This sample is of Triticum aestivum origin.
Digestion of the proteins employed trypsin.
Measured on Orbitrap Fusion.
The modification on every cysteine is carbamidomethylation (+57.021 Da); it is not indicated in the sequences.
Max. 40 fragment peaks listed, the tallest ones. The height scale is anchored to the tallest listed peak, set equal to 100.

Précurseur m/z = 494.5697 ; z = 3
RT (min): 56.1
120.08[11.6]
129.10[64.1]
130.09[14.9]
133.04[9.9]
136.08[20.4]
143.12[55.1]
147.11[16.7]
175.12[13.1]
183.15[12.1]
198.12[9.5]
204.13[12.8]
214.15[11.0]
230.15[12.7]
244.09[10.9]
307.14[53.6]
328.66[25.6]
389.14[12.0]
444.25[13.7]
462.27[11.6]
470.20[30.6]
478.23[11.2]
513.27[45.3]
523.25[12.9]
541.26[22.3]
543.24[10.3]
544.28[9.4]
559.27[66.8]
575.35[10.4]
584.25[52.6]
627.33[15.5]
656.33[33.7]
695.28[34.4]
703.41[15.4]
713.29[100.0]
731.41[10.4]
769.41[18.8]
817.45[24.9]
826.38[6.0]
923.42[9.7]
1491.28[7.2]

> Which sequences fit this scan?
  LKDSDPLENYCK (secure, 99%)

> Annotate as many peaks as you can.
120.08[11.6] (unknown)
129.10[64.1] (y1-H2O)
130.09[14.9] (y1-NH3)
133.04[9.9] (imm. C(cam))
136.08[20.4] (imm. Y)
143.12[55.1] (unknown)
147.11[16.7] (y1)
175.12[13.1] (unknown)
183.15[12.1] (unknown)
198.12[9.5] (unknown)
204.13[12.8] (unknown)
214.15[11.0] (unknown)
230.15[12.7] (unknown)
244.09[10.9] (int EN)
307.14[53.6] (y2)
328.66[25.6] (b6 2+)
389.14[12.0] (unknown)
444.25[13.7] (b4)
462.27[11.6] (unknown)
470.20[30.6] (y3)
478.23[11.2] (unknown)
513.27[45.3] (unknown)
523.25[12.9] (unknown)
541.26[22.3] (b5-H2O)
543.24[10.3] (unknown)
544.28[9.4] (unknown)
559.27[66.8] (b5)
575.35[10.4] (unknown)
584.25[52.6] (y4)
627.33[15.5] (unknown)
656.33[33.7] (b6)
695.28[34.4] (y5-H2O)
703.41[15.4] (unknown)
713.29[100.0] (y5)
731.41[10.4] (unknown)
769.41[18.8] (b7)
817.45[24.9] (unknown)
826.38[6.0] (y6)
923.42[9.7] (y7)
1491.28[7.2] (unknown)

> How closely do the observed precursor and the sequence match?
Calculated m/z: 494.5695; error: +0.3 ppm.

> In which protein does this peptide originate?
CP12 domain-containing protein (CAMPLR22A2D_LOCUS301, A0A9R1ENE3), residues 102 to 113 (shared; other genes: 2).

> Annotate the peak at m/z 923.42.
The ion observed at m/z 923.42 is y7. It represents the last 7 residues (PLENYCK), charge 1+.